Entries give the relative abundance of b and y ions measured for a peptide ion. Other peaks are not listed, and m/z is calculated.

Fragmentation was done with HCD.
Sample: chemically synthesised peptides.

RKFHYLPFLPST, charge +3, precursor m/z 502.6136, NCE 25
120.066 8 y1
207.098 3 y2
304.150 34 y3
366.701 2 b5++
423.243 12 b6++
471.769 3 b7++
545.303 38 b8++
601.845 100 b9++
650.372 2 b10++
693.888 5 b11++
845.478 3 b6

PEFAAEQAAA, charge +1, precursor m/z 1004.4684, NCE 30
161.092 3 y2
227.103 82 b2
360.188 7 y4
374.171 100 b3
445.208 86 b4
516.245 73 b5
645.288 55 b6
773.346 49 b7
844.384 37 b8
915.421 13 b9

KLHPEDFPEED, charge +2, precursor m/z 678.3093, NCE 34
134.045 38 y1
242.186 18 b2
263.087 16 y2
360.687 8 b6++
379.245 96 b3
392.130 5 y3
434.222 17 b7++
476.298 7 b4
482.748 25 b8++
489.183 93 y4
547.269 9 b9++
605.341 12 b5
611.791 3 b10++
636.251 9 y5
720.367 30 b6
867.436 100 b7
964.489 3 b8
977.373 8 y8
1093.531 33 b9
1222.574 3 b10

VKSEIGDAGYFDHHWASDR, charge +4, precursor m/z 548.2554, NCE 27
175.119 9 y1
228.171 10 b2
315.203 2 b3
317.651 2 y5++
365.193 12 b7++
377.178 5 y3
386.180 5 y6++
390.841 7 y9+++
400.711 4 b8++
429.222 2 b9++
444.245 6 b4
445.195 14 y10+++
448.215 11 y4
454.710 22 y7++
464.202 20 y11+++
487.881 23 y12+++
512.223 15 y8++
526.224 6 y13+++
545.231 10 y14+++
557.329 8 b5
582.925 9 y15+++
585.757 67 y9++
614.351 4 b6
634.294 15 y5
654.950 7 y17+++
667.289 40 y10++
695.800 100 y11++
697.649 17 y18+++
710.331 1 b13++
729.378 31 b7
731.318 32 y12++
771.353 12 y6
778.860 2 b14++
788.832 13 y13++
800.415 4 b8
817.343 39 y14++
857.436 14 b9
873.885 17 y15++
908.412 5 y7
1020.500 2 b10
1023.439 2 y8
1170.508 2 y9

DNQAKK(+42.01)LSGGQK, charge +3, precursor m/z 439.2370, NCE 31
147.113 22 y1
230.077 15 b2
238.627 4 y5++
275.171 6 y2
332.193 15 y3
358.136 8 b3
380.222 3 y7++
389.214 42 y4
429.173 7 b4
444.269 17 y8++
476.246 100 y5
479.788 27 y9++
543.817 3 y10++
557.268 13 b5
589.330 34 y6
600.838 2 y11++
727.373 17 b6
759.436 24 y7
887.531 4 y8
958.568 2 y9